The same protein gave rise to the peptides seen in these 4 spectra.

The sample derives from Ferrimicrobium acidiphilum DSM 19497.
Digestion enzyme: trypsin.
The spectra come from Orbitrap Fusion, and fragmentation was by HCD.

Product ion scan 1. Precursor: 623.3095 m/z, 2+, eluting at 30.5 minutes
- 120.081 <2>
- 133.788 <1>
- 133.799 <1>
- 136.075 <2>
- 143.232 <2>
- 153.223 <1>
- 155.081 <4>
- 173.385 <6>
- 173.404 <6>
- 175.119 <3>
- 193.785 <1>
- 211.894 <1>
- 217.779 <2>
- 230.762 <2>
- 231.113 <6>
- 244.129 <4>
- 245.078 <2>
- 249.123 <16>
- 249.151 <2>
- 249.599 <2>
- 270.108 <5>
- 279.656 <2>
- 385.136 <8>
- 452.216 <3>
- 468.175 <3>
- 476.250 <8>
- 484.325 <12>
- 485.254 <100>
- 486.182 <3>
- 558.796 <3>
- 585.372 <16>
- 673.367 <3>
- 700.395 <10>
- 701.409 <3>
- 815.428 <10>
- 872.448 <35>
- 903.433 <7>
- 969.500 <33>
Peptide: EFPGDDTPIVR
Match confidence: 99%
Ions assigned: 175.119: y1; 484.325: y4; 585.372: y5; 700.395: y6; 815.428: y7; 872.448: y8; 969.500: y9; 485.254: y9++; 476.250: y9-H2O++; 249.123: a2; 155.081: internal PG; 270.108: internal PGD; 385.136: internal PGDD; 486.182: internal PGDDT; 120.081: F immonium

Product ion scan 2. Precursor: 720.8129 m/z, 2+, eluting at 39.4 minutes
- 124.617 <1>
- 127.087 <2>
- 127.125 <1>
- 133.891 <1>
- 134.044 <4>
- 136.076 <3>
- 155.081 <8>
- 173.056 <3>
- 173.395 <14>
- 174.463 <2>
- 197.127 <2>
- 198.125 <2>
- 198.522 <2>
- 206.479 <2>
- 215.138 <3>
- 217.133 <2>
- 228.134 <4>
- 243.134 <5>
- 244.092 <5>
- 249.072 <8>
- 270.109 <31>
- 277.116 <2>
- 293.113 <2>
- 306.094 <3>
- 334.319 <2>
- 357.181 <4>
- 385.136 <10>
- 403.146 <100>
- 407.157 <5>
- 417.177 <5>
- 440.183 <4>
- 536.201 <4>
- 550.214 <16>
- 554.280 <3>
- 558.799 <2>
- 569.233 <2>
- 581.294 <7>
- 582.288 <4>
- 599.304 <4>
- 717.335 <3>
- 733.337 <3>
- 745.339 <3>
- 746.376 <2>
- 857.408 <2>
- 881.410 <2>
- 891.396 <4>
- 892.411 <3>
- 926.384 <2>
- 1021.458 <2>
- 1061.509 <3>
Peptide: ELLNEYEFPGDD
Match confidence: 99%
Ions assigned: 134.044: y1; 249.072: y2; 306.094: y3; 403.146: y4; 550.214: y5; 243.134: b2; 599.304: b5; 385.136: y4-H2O; 581.294: b5-H2O; 745.339: b6-NH3; 1021.458: b8-NH3; 215.138: a2; 127.087: internal PG-CO; 155.081: internal PG; 173.056: internal GD; 228.134: internal LN; 244.092: internal NE; 270.109: internal PGD; 277.116: internal EF; 293.113: internal EY; 407.157: internal NEY; 417.177: internal FPGD; 440.183: internal YEF; 536.201: internal NEYE; 136.076: Y immonium

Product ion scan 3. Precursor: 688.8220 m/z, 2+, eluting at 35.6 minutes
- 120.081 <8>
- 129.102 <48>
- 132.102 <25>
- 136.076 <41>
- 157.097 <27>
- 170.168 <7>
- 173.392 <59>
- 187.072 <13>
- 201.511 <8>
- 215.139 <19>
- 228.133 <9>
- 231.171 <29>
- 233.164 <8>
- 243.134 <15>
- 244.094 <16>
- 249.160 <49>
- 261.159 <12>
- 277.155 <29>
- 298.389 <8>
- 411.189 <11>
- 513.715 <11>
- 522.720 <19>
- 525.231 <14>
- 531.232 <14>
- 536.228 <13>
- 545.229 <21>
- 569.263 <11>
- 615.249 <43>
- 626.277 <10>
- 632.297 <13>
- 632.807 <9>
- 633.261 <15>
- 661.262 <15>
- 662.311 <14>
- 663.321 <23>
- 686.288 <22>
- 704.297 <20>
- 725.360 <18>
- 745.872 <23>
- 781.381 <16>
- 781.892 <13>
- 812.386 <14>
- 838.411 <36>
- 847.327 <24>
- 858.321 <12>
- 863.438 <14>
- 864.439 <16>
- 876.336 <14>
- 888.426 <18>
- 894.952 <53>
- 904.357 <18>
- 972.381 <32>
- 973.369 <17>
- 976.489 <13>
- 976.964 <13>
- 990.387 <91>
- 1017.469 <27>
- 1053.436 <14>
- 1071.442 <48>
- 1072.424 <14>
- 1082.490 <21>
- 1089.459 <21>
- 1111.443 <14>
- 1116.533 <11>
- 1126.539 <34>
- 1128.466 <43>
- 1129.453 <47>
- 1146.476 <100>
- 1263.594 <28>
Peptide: ELGEGM(ox)AGDNVGVL
Match confidence: 99%
Ions assigned: 132.102: y1; 231.171: y2; 243.134: b2; 633.261: b6; 704.297: b7; 876.336: b9; 990.387: b10; 1089.459: b11; 1146.476: b12; 411.189: b4-H2O; 615.249: b6-H2O; 686.288: b7-H2O; 858.321: b9-H2O; 972.381: b10-H2O; 973.369: b10-NH3; 1071.442: b11-H2O; 1072.424: b11-NH3; 1128.466: b12-H2O; 1129.453: b12-NH3; 215.139: a2; 244.094: internal GEG

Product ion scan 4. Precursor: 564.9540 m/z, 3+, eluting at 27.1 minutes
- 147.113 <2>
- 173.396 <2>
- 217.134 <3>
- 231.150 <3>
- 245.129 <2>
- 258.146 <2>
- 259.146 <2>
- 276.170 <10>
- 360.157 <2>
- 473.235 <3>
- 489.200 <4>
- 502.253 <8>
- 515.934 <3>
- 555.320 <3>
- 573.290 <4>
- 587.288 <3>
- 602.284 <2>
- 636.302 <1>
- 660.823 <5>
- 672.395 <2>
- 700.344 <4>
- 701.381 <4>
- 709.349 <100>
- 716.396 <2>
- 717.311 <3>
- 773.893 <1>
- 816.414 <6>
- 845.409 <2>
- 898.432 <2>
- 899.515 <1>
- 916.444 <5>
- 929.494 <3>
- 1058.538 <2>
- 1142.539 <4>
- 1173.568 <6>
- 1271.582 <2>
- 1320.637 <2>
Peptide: FKPFDQ(deam)IDKAPEEK
Match confidence: 95%
Ions assigned: 147.113: y1; 502.253: y4; 573.290: y5; 701.381: y6; 816.414: y7; 929.494: y8; 1058.538: y9; 1173.568: y10; 587.288: y10++; 1320.637: y11; 660.823: y11++; 473.235: y12+++; 515.934: y13+++; 276.170: b2; 709.349: b12++; 258.146: y2-H2O; 259.146: b2-NH3; 700.344: b12-H2O++; 217.134: internal PF-CO; 245.129: internal PF; 360.157: internal PFD; 489.200: internal PFDQ(deam); 602.284: internal PFDQ(deam)I; 717.311: internal PFDQ(deam)ID

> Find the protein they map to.
Elongation factor Tu (tuf, A0A0D8FWX0).

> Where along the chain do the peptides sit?
FKPFDQIDKAPEEK (45-58), ELLNEYEFPGDD (157-168), EFPGDDTPIVR (163-173), ELGEGMAGDNVGVL (266-279).

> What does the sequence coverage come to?
Together they cover 45 out of 395 residues (11%).